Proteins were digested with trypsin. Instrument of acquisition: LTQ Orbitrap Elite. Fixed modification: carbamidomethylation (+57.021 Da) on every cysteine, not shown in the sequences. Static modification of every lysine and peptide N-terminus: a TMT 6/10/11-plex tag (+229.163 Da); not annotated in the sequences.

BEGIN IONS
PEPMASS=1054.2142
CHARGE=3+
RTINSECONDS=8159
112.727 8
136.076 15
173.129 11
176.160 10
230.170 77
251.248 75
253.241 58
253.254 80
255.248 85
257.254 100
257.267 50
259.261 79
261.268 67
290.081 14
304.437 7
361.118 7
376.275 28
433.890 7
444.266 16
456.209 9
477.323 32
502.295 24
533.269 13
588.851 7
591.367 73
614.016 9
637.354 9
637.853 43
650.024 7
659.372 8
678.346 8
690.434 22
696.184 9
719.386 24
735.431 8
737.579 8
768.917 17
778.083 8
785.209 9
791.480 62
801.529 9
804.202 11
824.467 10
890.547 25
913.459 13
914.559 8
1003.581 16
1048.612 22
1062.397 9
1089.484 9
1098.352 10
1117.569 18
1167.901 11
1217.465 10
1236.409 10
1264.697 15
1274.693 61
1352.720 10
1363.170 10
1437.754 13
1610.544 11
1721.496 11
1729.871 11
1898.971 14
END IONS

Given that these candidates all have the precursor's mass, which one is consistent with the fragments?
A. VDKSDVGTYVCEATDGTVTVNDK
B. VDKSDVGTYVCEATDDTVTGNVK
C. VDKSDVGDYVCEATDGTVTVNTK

VDKSDVGDYVCEATDGTVTVNTK, listed as C.

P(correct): 0.99
Peak assignments: 376.275 is y1, 477.323 is y2, 591.367 is y3, 690.434 is y4, 791.480 is y5, 890.547 is y6, 1048.612 is y8, 1264.697 is y10, 444.266 is b2, 801.529 is b3, 1003.581 is b5, 502.295 is b5(2+), 1274.693 is b8, 637.853 is b8(2+), 1437.754 is b9, 719.386 is b9(2+), 768.917 is b10(2+), 913.459 is b12(2+), 659.372 is y11-H2O(2+), 361.118 is CEA internal, 136.076 is immonium Y, 230.170 is intact tag